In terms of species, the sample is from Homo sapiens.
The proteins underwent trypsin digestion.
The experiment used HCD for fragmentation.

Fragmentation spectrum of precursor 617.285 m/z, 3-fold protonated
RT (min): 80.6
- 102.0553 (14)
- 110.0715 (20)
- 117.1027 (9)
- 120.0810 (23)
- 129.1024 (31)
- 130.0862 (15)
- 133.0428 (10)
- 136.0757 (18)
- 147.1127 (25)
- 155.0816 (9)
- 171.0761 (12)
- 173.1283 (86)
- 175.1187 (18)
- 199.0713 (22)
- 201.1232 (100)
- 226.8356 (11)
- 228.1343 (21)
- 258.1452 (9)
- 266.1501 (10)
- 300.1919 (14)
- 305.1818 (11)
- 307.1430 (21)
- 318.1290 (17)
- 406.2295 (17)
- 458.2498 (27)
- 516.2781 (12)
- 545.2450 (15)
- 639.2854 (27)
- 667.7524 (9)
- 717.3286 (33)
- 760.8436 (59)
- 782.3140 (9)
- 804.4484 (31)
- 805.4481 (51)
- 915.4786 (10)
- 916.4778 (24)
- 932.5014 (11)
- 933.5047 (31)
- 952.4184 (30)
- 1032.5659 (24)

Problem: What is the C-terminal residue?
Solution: Lysine, symbol K.

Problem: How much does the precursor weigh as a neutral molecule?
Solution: 1848.833 Da, found by subtracting 1.00728 from the m/z and multiplying the difference by 3.

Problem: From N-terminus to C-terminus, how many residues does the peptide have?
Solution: A total of 17 residues.

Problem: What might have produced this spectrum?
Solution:
1) ESLSGVTSHGLSC(cam)EVC(cam)K, probability 99%

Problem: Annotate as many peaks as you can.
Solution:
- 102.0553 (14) a_1
- 110.0715 (20) H immonium
- 117.1027 (9) unknown
- 120.0810 (23) unknown
- 129.1024 (31) y_1-H2O
- 130.0862 (15) y_1-NH3
- 133.0428 (10) C(cam) immonium
- 136.0757 (18) unknown
- 147.1127 (25) y_1
- 155.0816 (9) unknown
- 171.0761 (12) unknown
- 173.1283 (86) unknown
- 175.1187 (18) unknown
- 199.0713 (22) b_2-H2O
- 201.1232 (100) unknown
- 226.8356 (11) unknown
- 228.1343 (21) unknown
- 258.1452 (9) internal LSG
- 266.1501 (10) unknown
- 300.1919 (14) unknown
- 305.1818 (11) unknown
- 307.1430 (21) y_2
- 318.1290 (17) unknown
- 406.2295 (17) unknown
- 458.2498 (27) unknown
- 516.2781 (12) unknown
- 545.2450 (15) y_9(2+)
- 639.2854 (27) y_11(2+)
- 667.7524 (9) unknown
- 717.3286 (33) y_13(2+)
- 760.8436 (59) y_14(2+)
- 782.3140 (9) y_6
- 804.4484 (31) unknown
- 805.4481 (51) unknown
- 915.4786 (10) unknown
- 916.4778 (24) unknown
- 932.5014 (11) unknown
- 933.5047 (31) unknown
- 952.4184 (30) y_8
- 1032.5659 (24) unknown
Further peaks fit a co-eluting peptide: SLVQGELVTASK, charge 2, m/z 616.35; its peaks: b_2 201.1232, b_3 300.1919, y_3 305.1818, y_4 406.2295, y_8 804.4484, y_9 932.5014